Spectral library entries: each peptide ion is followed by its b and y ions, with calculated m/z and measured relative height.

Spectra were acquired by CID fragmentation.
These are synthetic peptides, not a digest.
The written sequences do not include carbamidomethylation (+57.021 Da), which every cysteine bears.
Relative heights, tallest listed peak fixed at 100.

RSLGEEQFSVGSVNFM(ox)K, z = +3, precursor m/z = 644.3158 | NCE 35
244.140,1% "b2"
272.148,1% "b5²⁺"
294.148,3% "y2"
327.668,1% "y5²⁺"
336.669,1% "b6²⁺"
357.224,1% "b3"
371.184,1% "y6²⁺"
399.694,4% "y7²⁺"
400.698,3% "b7²⁺"
414.246,1% "b4"
441.217,9% "y3"
449.229,6% "y8²⁺"
474.233,12% "b8²⁺"
492.745,7% "y9²⁺"
517.749,19% "b9²⁺"
543.289,4% "b5"
555.260,34% "y4"
566.279,7% "y10²⁺"
567.283,27% "b10²⁺"
595.794,37% "b11²⁺"
630.308,18% "y11²⁺"
639.310,1% "b12²⁺"
654.328,11% "y5"
672.331,3% "b6"
688.844,12% "b13²⁺"
694.829,3% "y12²⁺"
741.360,22% "y6"
745.865,11% "b14²⁺"
759.351,1% "y13²⁺"
787.861,1% "y14²⁺"
798.381,100% "y7"
800.390,17% "b7"
819.400,6% "b15²⁺"
844.403,1% "y15²⁺"
892.917,25% "b16²⁺"
897.450,13% "y8"
947.458,7% "b8"
984.482,8% "y9"
1034.490,6% "b9"
1131.550,2% "y10"
1133.559,3% "b10"
1190.580,1% "b11"
1259.609,1% "y11"

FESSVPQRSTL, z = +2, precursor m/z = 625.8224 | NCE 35
233.150,1% "y2"
277.118,8% "b2"
302.674,1% "y5²⁺"
320.182,1% "y3"
351.201,1% "y6²⁺"
364.150,4% "b3"
400.735,1% "y7²⁺"
444.251,1% "y8²⁺"
451.182,1% "b4"
466.235,1% "b8²⁺"
476.283,3% "y4"
487.767,3% "y9²⁺"
509.751,1% "b9²⁺"
550.251,24% "b5"
552.288,1% "y10²⁺"
560.275,9% "b10²⁺"
604.341,1% "y5"
647.304,1% "b6"
701.394,100% "y6"
775.362,1% "b7"
800.462,3% "y7"
887.495,3% "y8"
931.463,2% "b8"
974.527,11% "y9"
1018.495,2% "b9"
1103.569,1% "y10"
1119.543,1% "b10"

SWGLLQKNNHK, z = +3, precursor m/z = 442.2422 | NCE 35
147.113,1% "y1"
274.119,14% "b2"
284.172,1% "y2"
320.680,1% "y5²⁺"
331.140,1% "b3"
384.709,1% "y6²⁺"
398.215,1% "y3"
407.235,1% "b7²⁺"
444.224,1% "b4"
464.256,1% "b8²⁺"
497.793,2% "y8²⁺"
512.258,1% "y4"
521.277,1% "b9²⁺"
526.304,100% "y9²⁺"
557.308,1% "b5"
589.807,1% "b10²⁺"
619.344,3% "y10²⁺"
640.353,1% "y5"
685.367,1% "b6"
768.411,1% "y6"
813.462,1% "b7"
881.495,1% "y7"
994.579,1% "y8"
1041.548,1% "b9"
1051.601,1% "y9"

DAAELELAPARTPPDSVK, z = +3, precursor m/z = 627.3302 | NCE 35
187.071,3% "b2"
246.181,1% "y2"
258.108,8% "b3"
273.150,1% "y5²⁺"
321.676,1% "y6²⁺"
333.213,3% "y3"
372.200,1% "y7²⁺"
387.151,14% "b4"
448.240,1% "y4"
450.251,1% "y8²⁺"
485.769,2% "y9²⁺"
500.235,16% "b5"
545.293,4% "y5"
569.299,4% "b11²⁺"
569.814,50% "y11²⁺"
619.822,1% "b12²⁺"
629.278,1% "b6"
642.346,4% "y6"
668.349,3% "b13²⁺"
690.878,100% "y13²⁺"
716.875,4% "b14²⁺"
742.362,22% "b7"
743.393,10% "y7"
747.420,66% "y14²⁺"
774.389,2% "b15²⁺"
811.941,77% "y15²⁺"
813.399,42% "b8"
817.905,4% "b16²⁺"
847.460,73% "y16²⁺"
867.439,4% "b17²⁺"
899.495,1% "y8"
910.452,1% "b9"
970.532,1% "y9"
981.489,1% "b10"
1067.584,1% "y10"
1137.590,1% "b11"
1138.621,1% "y11"
1238.638,1% "b12"
1380.748,1% "y13"
1432.743,1% "b14"

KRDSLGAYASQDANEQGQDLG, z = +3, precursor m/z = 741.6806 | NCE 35
244.135,1% "b4²⁺"
285.203,1% "b2"
300.677,1% "b5²⁺"
304.150,1% "y3"
329.188,1% "b6²⁺"
364.706,4% "b7²⁺"
400.230,1% "b3"
432.209,2% "y4"
446.238,7% "b8²⁺"
481.756,11% "b9²⁺"
487.262,1% "b4"
489.230,2% "y5"
525.272,3% "b10²⁺"
589.302,7% "b11²⁺"
600.346,2% "b5"
617.289,2% "y6"
646.815,5% "b12²⁺"
657.368,1% "b6"
682.334,8% "b13²⁺"
728.405,1% "b7"
746.332,1% "y7"
803.876,9% "b15²⁺"
860.374,2% "y8"
867.906,19% "b16²⁺"
891.468,1% "b8"
896.416,5% "b17²⁺"
931.412,2% "y9"
960.446,23% "b18²⁺"
962.505,1% "b9"
1017.959,100% "b19²⁺"
1046.438,2% "y10"
1049.537,1% "b10"
1074.501,1% "b20²⁺"
1174.497,1% "y11"
1177.596,1% "b11"
1261.529,2% "y12"
1292.623,1% "b12"
1332.566,2% "y13"
1363.660,1% "b13"
1477.703,1% "b14"
1495.630,1% "y14"
1566.667,1% "y15"
1606.746,1% "b15"
1623.688,1% "y16"

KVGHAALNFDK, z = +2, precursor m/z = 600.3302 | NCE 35
228.171,5% "b2"
247.148,1% "b5²⁺"
262.140,12% "y2"
285.192,4% "b3"
318.671,1% "y5²⁺"
339.208,2% "b7²⁺"
354.190,1% "y6²⁺"
396.230,2% "b8²⁺"
409.208,14% "y3"
422.251,23% "b4"
458.238,26% "y8²⁺"
469.764,17% "b9²⁺"
486.749,30% "y9²⁺"
493.288,19% "b5"
523.251,17% "y4"
527.277,20% "b10²⁺"
536.283,100% "y10²⁺"
564.325,17% "b6"
636.335,15% "y5"
677.409,16% "b7"
707.372,32% "y6"
778.409,49% "y7"
791.452,12% "b8"
915.468,13% "y8"
938.521,21% "b9"
972.490,62% "y9"
1053.548,52% "b10"
1071.558,38% "y10"

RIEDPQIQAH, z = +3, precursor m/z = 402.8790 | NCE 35
156.077,7% "y1"
178.090,1% "y3²⁺"
200.121,1% "b3²⁺"
227.114,9% "y2"
234.632,14% "y4²⁺"
257.635,2% "b4²⁺"
270.192,5% "b2"
298.661,1% "y5²⁺"
306.161,12% "b5²⁺"
347.188,86% "y6²⁺"
355.172,49% "y3"
370.190,60% "b6²⁺"
399.235,1% "b3"
404.701,1% "y7²⁺"
426.732,38% "b7²⁺"
468.257,100% "y4"
469.222,23% "y8²⁺"
490.762,8% "b8²⁺"
514.262,99% "b4"
525.764,3% "y9²⁺"
526.280,6% "b9²⁺"
596.315,4% "y5"
611.315,3% "b5"
693.368,1% "y6"
739.373,28% "b6"
808.395,1% "y7"
852.457,1% "b7"

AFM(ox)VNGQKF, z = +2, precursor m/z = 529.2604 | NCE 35
166.086,36% "y1"
219.113,25% "b2"
240.134,3% "y4²⁺"
294.181,45% "y2"
297.156,3% "y5²⁺"
366.148,66% "b3"
420.208,41% "y7²⁺"
422.240,11% "y3"
446.721,91% "b8²⁺"
465.217,44% "b4"
479.261,44% "y4"
493.742,21% "y8²⁺"
579.260,27% "b5"
593.304,100% "y5"
636.281,27% "b6"
692.373,82% "y6"
764.340,50% "b7"
839.408,79% "y7"
892.435,37% "b8"
986.476,1% "y8"

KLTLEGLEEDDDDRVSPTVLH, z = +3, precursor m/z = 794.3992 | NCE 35
228.663,1% "b4²⁺"
235.142,1% "y4²⁺"
242.186,1% "b2"
269.161,4% "y2"
327.184,1% "y6²⁺"
343.234,1% "b3"
368.229,1% "y3"
442.758,1% "b8²⁺"
454.769,6% "y8²⁺"
456.318,2% "b4"
469.277,1% "y4"
507.279,1% "b9²⁺"
512.283,16% "y9²⁺"
564.793,1% "b10²⁺"
566.330,4% "y5"
569.796,6% "y10²⁺"
585.361,4% "b5"
622.306,1% "b11²⁺"
627.310,9% "y11²⁺"
642.382,2% "b6"
653.362,3% "y6"
684.823,4% "y12²⁺"
737.333,2% "b13²⁺"
749.344,7% "y13²⁺"
752.430,3% "y7"
755.466,6% "b7"
813.866,5% "y14²⁺"
815.384,2% "b14²⁺"
864.918,4% "b15²⁺"
870.408,6% "y15²⁺"
884.509,4% "b8"
898.919,25% "y16²⁺"
908.434,8% "b16²⁺"
908.531,8% "y8"
956.960,1% "b17²⁺"
963.440,13% "y17²⁺"
1007.484,8% "b18²⁺"
1013.551,2% "b9"
1019.982,12% "y18²⁺"
1023.558,2% "y9"
1057.018,35% "b19²⁺"
1070.506,36% "y19²⁺"
1113.560,100% "b20²⁺"
1127.048,24% "y20²⁺"
1128.578,9% "b10"
1138.585,1% "y10"
1243.605,4% "b11"
1253.612,1% "y11"
1358.632,9% "b12"
1368.639,1% "y12"
1473.659,2% "b13"
1497.682,1% "y13"
1626.724,1% "y14"
1629.760,1% "b14"
1728.829,1% "b15"
1796.830,1% "y16"
1815.861,1% "b16"

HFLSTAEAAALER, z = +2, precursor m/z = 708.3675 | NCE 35
285.135,58% "b2"
304.162,1% "y2"
315.682,1% "y6²⁺"
329.171,1% "b6²⁺"
380.203,35% "y7²⁺"
398.219,11% "b3"
417.246,2% "y3"
429.211,1% "b8²⁺"
464.730,1% "b9²⁺"
466.246,1% "y9²⁺"
485.251,6% "b4"
488.283,12% "y4"
500.248,4% "b10²⁺"
556.790,4% "b11²⁺"
559.320,12% "y5"
566.304,1% "y11²⁺"
586.298,11% "b5"
630.357,16% "y6"
657.336,8% "b6"
759.400,21% "y7"
786.378,9% "b7"
830.437,16% "y8"
857.415,6% "b8"
928.452,6% "b9"
931.484,18% "y9"
999.489,4% "b10"
1018.516,55% "y10"
1112.573,2% "b11"
1131.600,100% "y11"
1241.616,6% "b12"
1278.669,17% "y12"

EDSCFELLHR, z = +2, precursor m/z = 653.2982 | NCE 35
245.077,4% "b2"
312.178,82% "y2"
332.109,3% "b3"
334.198,1% "y5²⁺"
407.732,7% "y6²⁺"
425.262,99% "y3"
487.747,24% "y7²⁺"
492.139,5% "b4"
538.346,93% "y4"
566.242,1% "b9²⁺"
639.208,7% "b5"
667.389,84% "y5"
768.250,10% "b6"
814.457,100% "y6"
881.335,14% "b7"
974.488,20% "y7"
994.419,14% "b8"
1061.520,18% "y8"
1131.478,29% "b9"
1176.547,1% "y9"

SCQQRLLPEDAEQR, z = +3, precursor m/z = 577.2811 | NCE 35
175.119,1% "y1"
248.070,2% "b2"
252.132,1% "y4²⁺"
303.178,3% "y2"
309.646,1% "y5²⁺"
330.648,2% "b5²⁺"
374.167,1% "y6²⁺"
376.129,1% "b3"
387.190,14% "b6²⁺"
422.693,96% "y7²⁺"
432.220,2% "y3"
443.732,92% "b7²⁺"
479.235,6% "y8²⁺"
492.258,4% "b8²⁺"
503.257,4% "y4"
504.187,2% "b4"
556.779,3% "b9²⁺"
613.828,3% "y10²⁺"
614.293,3% "b10²⁺"
618.284,7% "y5"
649.812,3% "b11²⁺"
660.288,3% "b5"
677.857,5% "y11²⁺"
714.333,2% "b12²⁺"
741.887,20% "y12²⁺"
747.327,4% "y6"
773.372,10% "b6"
778.362,1% "b13²⁺"
821.902,1% "y13²⁺"
844.380,100% "y7"
886.456,37% "b7"
957.464,2% "y8"
983.509,1% "b8"
1070.548,1% "y9"
1112.552,1% "b9"

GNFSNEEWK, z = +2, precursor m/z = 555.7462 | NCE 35
172.072,11% "b2"
296.142,1% "y4²⁺"
319.140,21% "b3"
333.192,34% "y2"
353.164,3% "y5²⁺"
396.680,1% "y6²⁺"
406.172,8% "b4"
462.235,20% "y3"
470.214,61% "y7²⁺"
520.215,10% "b5"
527.235,9% "y8²⁺"
591.277,19% "y4"
649.258,6% "b6"
705.320,46% "y5"
778.300,9% "b7"
792.352,100% "y6"
939.421,61% "y7"
964.380,14% "b8"

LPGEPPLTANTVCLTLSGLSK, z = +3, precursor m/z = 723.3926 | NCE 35
211.144,1% "b2"
234.145,3% "y2"
246.145,1% "y5²⁺"
268.166,1% "b3"
302.687,1% "y6²⁺"
347.229,2% "y3"
353.211,1% "y7²⁺"
397.208,12% "b4"
404.250,9% "y4"
409.753,2% "y8²⁺"
489.768,16% "y9²⁺"
491.282,13% "y5"
494.261,2% "b5"
539.302,3% "y10²⁺"
589.826,1% "y11²⁺"
591.314,2% "b6"
604.366,17% "y6"
682.366,2% "y13²⁺"
704.398,8% "b7"
705.414,100% "y7"
805.445,4% "b8"
818.498,16% "y8"
876.483,6% "b9"
951.006,2% "y18²⁺"
978.529,49% "y9"
979.517,31% "y19²⁺"
990.525,4% "b10"
1028.043,1% "y20²⁺"
1077.597,5% "y10"
1091.573,5% "b11"
1178.645,1% "y11"
1190.642,9% "b12"
1292.688,1% "y12"
1350.672,2% "b13"
1363.725,1% "y13"
1463.756,1% "b14"
1464.773,1% "y14"
1564.804,1% "b15"